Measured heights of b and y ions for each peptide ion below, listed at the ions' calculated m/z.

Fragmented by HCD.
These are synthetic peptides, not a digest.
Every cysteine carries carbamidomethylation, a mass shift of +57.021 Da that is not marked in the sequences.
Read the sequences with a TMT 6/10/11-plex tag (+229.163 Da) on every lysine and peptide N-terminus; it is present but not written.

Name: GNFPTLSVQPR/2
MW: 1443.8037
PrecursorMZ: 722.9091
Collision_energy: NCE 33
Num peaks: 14
175.119 166 y1
272.172 500 y2
287.192 333 b1
400.230 166 y3
401.235 833 b2
548.303 999 b3
586.331 166 y5
746.403 333 b5
859.488 166 b6
897.515 833 y8
946.520 333 b7
1044.584 166 y9
1045.588 333 b8
1173.646 166 b9

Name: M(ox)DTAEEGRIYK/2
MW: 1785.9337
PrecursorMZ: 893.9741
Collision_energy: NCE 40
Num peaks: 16
376.276 899 y1
377.206 60 b1
433.276 330 y5(2+)
492.233 60 b2
497.798 270 y6(2+)
539.339 599 y2
562.319 60 y7(2+)
597.838 879 y8(2+)
648.361 999 y9(2+)
705.875 230 y10(2+)
865.546 589 y5
994.588 370 y6
1123.631 150 y7
1194.668 509 y8
1295.716 869 y9
1410.743 300 y10

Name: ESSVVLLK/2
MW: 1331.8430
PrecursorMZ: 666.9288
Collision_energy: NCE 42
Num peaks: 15
359.213 659 b1
376.276 999 y1
444.310 10 y6(2+)
446.245 310 b2
489.360 480 y2
533.277 689 b3
602.444 410 y3
632.345 819 b4
701.512 220 y4
731.414 759 b5
800.581 50 y5
844.498 380 b6
887.613 50 y6
957.582 100 b7
974.645 100 y7

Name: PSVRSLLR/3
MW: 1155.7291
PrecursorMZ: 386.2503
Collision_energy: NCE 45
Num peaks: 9
175.119 999 y1
288.203 170 y2
335.216 260 b4(2+)
378.732 70 b5(2+)
401.287 80 y3
414.255 509 b2
415.764 40 y7(2+)
488.319 260 y4
513.323 90 b3